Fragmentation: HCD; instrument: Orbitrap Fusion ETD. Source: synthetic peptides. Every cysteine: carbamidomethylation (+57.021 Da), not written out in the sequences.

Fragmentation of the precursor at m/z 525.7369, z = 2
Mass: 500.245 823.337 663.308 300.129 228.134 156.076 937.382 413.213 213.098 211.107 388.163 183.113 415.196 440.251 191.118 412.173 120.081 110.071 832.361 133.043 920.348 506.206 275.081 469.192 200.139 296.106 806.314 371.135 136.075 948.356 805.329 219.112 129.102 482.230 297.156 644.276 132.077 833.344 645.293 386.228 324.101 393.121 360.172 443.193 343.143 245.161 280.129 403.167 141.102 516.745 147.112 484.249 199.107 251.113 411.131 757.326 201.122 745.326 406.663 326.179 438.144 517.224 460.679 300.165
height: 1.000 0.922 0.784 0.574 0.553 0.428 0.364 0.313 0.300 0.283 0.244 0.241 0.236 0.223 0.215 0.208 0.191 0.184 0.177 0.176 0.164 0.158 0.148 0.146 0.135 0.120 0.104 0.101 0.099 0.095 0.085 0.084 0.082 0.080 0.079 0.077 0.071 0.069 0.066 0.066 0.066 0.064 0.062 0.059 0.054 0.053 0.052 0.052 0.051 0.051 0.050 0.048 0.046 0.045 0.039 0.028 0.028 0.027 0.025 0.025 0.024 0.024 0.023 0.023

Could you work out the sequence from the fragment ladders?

The 2+ precursor at m/z 525.7369 corresponds to a neutral mass of 1049.459 Da.

y series from the C-terminal end, starting value H2O + H+ (19.018):
y1 156.076: +137.058 = H
y2 213.098: +57.022 = G
y3 300.129: +87.031 = S
y4 413.213: +113.084 = L/I
y5 500.245: +87.032 = S
y6 663.308: +163.063 = Y
y7 823.337: +160.029 = C(+57.02)
y8 937.382: +114.045 = N
Subtract the last y ion from the whole peptide (MH+): 113.08 = L/I

b series, N-terminal end first, starting from the mass of a proton (1.007):
b2 228.134: +227.127 = a gap (could be A + R, or L/I + N, or Q + V, in either order)
b3 388.163: +160.029 = C(+57.02)

The matching peptide is LNCYSLSGH; 1049.460 Da is its calculated mass. Note that the steps do not separate L from I.

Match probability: 99%
Annotated peaks:
mz,ion
110.071,imm H
133.043,imm C(cam)
136.075,imm Y
156.076,y1
183.113,internal-SL-H2O
200.139,a2
201.122,internal-SL
211.107,b2-NH3
213.098,y2
228.134,b2
275.081,internal-NC
296.106,internal-CY-CO
300.129,y3
324.101,internal-CY
360.172,a3
371.135,b3-NH3
388.163,b3
393.121,internal-CYS-H2O
403.167,y7-H2O(2+)
411.131,internal-CYS
412.173,y7(2+)
413.213,y4
438.144,internal-NCY
460.679,y8-NH3(2+)
469.192,y8(2+)
482.230,y5-H2O
500.245,y5
517.224,prec-NH3(2+)
645.293,y6-H2O
663.308,y6
805.329,y7-H2O
823.337,y7
920.348,y8-NH3
937.382,y8